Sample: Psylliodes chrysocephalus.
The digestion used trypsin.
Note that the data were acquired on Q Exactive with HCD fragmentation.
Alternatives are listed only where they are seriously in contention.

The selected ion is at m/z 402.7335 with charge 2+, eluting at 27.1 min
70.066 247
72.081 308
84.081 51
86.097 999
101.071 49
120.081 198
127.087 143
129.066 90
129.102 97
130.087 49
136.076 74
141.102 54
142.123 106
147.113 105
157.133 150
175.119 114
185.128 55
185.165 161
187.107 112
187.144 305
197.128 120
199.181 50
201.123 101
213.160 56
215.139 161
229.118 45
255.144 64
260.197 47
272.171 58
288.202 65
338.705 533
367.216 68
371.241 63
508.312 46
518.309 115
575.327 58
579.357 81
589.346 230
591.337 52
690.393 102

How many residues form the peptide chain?
8 residues.

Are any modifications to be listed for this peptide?
No, none to report.

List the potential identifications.
AGPAFTLK [secure, 99%]

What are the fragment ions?
Imm-P = 70.066, Imm-K-NH3 = 84.081, Imm-L/I = 86.097, a2 = 101.071, Imm-F = 120.081, b2 = 129.066, y1-H2O = 129.102, y1-NH3 = 130.087, y1 = 147.113, TL-CO internal = 187.144, TL-H2O internal = 197.128, TL internal = 215.139, y2 = 260.197, y6++ = 338.705, y7++ = 367.216, y4 = 508.312, y5 = 579.357

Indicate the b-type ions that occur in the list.
b2.

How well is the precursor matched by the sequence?
With a calculated m/z of 402.7343, the error comes to -2.1 ppm.

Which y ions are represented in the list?
y1, y2, y4, y5, y6 and y7.